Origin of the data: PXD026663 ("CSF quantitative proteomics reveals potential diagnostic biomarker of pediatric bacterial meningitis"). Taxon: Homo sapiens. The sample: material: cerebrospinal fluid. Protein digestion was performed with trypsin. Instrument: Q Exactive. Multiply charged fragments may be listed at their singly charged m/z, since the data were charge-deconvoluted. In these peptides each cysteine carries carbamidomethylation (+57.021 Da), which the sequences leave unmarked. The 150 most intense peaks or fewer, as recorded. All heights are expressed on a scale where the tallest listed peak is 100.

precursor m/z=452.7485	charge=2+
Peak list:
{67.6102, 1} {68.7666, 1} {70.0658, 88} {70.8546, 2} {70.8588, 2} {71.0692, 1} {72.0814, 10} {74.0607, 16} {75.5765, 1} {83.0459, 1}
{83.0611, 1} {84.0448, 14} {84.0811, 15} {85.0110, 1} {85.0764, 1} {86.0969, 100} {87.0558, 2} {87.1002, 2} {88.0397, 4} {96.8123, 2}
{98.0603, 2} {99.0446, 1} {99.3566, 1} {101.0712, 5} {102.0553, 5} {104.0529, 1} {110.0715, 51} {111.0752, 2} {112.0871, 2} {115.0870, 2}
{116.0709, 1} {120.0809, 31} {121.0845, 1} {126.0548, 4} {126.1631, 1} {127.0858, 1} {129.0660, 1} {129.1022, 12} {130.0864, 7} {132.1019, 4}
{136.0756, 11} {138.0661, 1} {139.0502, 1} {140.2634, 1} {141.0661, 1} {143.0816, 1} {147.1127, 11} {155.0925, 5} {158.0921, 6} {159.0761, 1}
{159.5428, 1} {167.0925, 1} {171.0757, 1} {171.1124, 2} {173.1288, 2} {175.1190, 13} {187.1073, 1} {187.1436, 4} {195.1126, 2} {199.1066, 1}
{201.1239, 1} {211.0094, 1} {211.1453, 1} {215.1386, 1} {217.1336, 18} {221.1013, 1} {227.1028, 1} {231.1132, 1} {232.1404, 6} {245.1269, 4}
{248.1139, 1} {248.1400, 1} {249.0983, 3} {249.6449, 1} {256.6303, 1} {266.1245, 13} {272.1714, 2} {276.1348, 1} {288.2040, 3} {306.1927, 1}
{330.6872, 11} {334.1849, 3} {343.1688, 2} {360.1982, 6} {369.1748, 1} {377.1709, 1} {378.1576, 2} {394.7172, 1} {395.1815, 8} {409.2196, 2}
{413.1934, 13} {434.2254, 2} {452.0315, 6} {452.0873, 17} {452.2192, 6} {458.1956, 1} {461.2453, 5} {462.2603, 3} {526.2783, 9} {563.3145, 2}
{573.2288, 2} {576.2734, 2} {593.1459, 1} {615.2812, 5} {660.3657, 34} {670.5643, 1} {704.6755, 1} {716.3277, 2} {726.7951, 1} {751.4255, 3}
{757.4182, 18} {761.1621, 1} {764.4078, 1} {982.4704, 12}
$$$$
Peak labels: 175.12 (y1), 288.20 (y2), 462.26 (y4), 563.31 (y5), 660.37 (y6), 330.69 (y6++), 757.42 (y7), 245.13 (b2), 158.09 (y1-NH3), 217.13 (a2), 171.11 (internal PT-CO), 173.13 (internal SL-CO), 195.11 (internal PP), 199.11 (internal PT), 201.12 (internal SL), 70.07 (imm. P), 74.06 (imm. T), 86.10 (imm. L/I), 112.09 (imm. R-NH3), 120.08 (imm. F), 71.07 (imm. P M+1), 87.10 (imm. L/I M+1), 121.08 (imm. F M+1)
Candidate sequences: {"FPPTSSLR": "99%"}
Monoisotopic mass: 903.4814 Da
Share of listed intensity explained: 51%
Cleavages seen: 6 of 7
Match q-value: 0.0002
Taxon: Homo sapiens
Measured neutral mass: 903.482 Da